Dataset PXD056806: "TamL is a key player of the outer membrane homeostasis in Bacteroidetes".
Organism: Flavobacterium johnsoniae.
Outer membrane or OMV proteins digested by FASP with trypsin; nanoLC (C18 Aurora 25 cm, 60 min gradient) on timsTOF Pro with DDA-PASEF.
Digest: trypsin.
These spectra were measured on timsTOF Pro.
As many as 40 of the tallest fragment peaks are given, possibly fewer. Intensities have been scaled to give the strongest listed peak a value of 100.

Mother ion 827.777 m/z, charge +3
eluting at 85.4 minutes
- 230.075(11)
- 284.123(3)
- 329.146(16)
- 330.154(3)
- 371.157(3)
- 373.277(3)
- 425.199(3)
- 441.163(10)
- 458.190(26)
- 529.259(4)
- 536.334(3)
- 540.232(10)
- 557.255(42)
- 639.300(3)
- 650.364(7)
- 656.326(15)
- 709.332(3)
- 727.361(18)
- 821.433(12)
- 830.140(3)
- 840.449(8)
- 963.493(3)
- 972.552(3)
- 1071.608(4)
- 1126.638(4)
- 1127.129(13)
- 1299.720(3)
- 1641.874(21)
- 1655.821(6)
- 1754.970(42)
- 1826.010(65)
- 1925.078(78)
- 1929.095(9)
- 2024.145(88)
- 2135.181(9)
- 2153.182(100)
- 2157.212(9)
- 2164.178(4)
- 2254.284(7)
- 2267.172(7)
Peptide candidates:
* DNVEVVAINDLLDVDHLAYLLK (high)
Elemental formula: C112H181N27O36
Theoretical neutral mass: 2480.3163 Da
Cleavages seen: 12 of 21
Residues the ladder does not order: D1-N2, N9-L11, L12-D13, D15-A18, L20-K22
Peak annotations: y3 at 373.28, y4 at 536.33, y8 at 972.55, y9 at 1071.61, y11 at 1299.72, y11^2 at 650.36, y14 at 1641.87, y14^2 at 821.43, y15 at 1754.97, y16 at 1826.01, y17 at 1925.08, y18 at 2024.15, y19 at 2153.18, y20^2 at 1126.64, b2 at 230.08, b3 at 329.15, b4 at 458.19, b5 at 557.26, b6 at 656.33, b7 at 727.36, b8 at 840.45, y19-H2O at 2135.18, b4-NH3 at 441.16, b5-NH3 at 540.23, b6-NH3 at 639.30, a5 at 529.26